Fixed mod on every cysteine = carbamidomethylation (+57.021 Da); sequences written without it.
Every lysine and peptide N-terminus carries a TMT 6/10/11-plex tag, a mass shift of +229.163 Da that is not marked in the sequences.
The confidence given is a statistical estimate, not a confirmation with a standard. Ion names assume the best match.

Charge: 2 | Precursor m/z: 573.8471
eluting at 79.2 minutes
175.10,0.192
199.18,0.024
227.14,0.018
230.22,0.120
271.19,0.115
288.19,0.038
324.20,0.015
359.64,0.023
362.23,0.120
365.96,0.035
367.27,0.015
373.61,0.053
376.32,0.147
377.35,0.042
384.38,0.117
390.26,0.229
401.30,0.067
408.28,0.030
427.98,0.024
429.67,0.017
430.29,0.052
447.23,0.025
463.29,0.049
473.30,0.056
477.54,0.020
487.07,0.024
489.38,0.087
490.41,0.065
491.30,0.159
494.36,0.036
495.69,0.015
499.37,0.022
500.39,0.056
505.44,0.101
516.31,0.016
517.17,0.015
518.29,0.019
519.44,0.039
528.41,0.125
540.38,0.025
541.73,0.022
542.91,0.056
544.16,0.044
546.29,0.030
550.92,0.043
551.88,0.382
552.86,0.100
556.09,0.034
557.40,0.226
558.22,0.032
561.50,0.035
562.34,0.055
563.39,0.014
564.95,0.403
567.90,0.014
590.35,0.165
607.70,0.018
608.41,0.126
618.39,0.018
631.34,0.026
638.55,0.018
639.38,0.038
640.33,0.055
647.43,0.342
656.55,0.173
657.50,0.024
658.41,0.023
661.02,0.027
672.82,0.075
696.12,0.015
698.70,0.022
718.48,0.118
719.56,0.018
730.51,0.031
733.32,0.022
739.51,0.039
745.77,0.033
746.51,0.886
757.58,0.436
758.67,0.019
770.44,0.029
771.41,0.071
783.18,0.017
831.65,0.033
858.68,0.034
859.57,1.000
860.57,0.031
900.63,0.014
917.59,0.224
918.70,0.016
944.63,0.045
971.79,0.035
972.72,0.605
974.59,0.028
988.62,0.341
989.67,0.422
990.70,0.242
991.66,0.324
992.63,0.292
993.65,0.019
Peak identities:
175.10,y1
288.19,y2
401.30,y3
500.39,y4
557.40,y5
656.55,y6
757.58,y7
390.26,b1
491.30,b2
590.35,b3
647.43,b4
746.51,b5
859.57,b6
972.72,b7
271.19,y2-NH3
384.38,y3-NH3
540.38,y5-NH3
739.51,y7-H2O
473.30,b2-H2O
362.23,a1
463.29,a2
562.34,a3
718.48,a5
944.63,a7
564.95,parent-H2O²⁺
558.22,y5 13C
657.50,y6 13C
758.67,y7 13C
860.57,b6 13C
Peptide call: CTVGVLLR, 0.99
Theoretical neutral mass: 1145.6794 Da; Matched intensity: 55%; Backbone bonds with an ion: 7 of 7; Source protein: ATP-dependent RNA helicase A (DHX9, Q08211); Species: Homo sapiens; Termini: one end was not made by the enzyme; Order not shown by the fragments: none

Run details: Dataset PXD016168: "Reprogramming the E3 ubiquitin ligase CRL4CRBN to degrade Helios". The biological material was derived from Homo sapiens. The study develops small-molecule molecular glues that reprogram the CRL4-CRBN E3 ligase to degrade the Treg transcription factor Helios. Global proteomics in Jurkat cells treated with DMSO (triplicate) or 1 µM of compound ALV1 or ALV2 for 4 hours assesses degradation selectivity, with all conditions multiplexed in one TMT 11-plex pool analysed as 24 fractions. Recorded for this sample: run type: fraction series; strain: Jurkat; material: cells; health: T-cell acute lymphoblastic leukemia cell line; time: 4 hours; tmt channels: vehicle (DMSO) x3, ALV1 1 µM, ALV2 1 µM; fraction: 12. For digestion, trypsin was used. How were the spectra acquired? On Orbitrap Fusion Lumos, using CID. MS2 resolution: low (0.5 m/z tolerance).